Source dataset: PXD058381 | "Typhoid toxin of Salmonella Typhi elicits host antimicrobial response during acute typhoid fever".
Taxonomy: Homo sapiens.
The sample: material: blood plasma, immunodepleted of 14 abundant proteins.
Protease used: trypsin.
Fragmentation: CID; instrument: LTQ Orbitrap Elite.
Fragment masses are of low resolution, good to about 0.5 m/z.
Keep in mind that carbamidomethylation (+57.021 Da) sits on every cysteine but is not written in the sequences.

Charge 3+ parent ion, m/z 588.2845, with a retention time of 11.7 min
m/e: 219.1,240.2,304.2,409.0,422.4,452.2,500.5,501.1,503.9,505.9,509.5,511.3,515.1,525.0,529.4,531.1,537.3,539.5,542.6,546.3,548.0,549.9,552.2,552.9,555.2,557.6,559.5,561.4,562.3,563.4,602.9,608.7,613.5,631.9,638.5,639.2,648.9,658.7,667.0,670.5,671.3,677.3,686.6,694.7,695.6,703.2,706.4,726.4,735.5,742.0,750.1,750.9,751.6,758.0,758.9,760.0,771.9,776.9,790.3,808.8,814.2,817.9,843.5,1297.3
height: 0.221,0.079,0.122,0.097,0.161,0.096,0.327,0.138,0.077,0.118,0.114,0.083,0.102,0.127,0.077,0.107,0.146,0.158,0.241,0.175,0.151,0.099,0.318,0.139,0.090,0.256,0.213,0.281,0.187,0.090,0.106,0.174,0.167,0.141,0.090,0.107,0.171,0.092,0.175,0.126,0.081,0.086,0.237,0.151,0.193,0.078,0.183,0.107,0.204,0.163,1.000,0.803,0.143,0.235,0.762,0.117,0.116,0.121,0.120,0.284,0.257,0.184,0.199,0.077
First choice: M[Oxidation]VQQECKHFQNLGK (prob. 0.99)
Modified residues: oxidation on M1; Molecular formula: C74H119N23O23S2; Monoisotopic mass: 1761.8291 Da; Precursor error: +1.5 ppm; Bonds covered: 5 of 13; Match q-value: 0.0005; Taxon: Homo sapiens; Residues whose order the peaks leave open: M1-V2, Q3-K7, N11-K14
Interpreted peaks: 559.5 y5 | 706.4 y6 | 843.5 y7 | 422.4 y7²⁺ | 758.9 y12²⁺ | 529.4 b8²⁺ | 602.9 b9²⁺ | 667.0 b10²⁺ | 750.1 y12-H2O²⁺ | 500.5 y12-H2O³⁺ | 219.1 a2 | 808.8 y13²⁺ or b13²⁺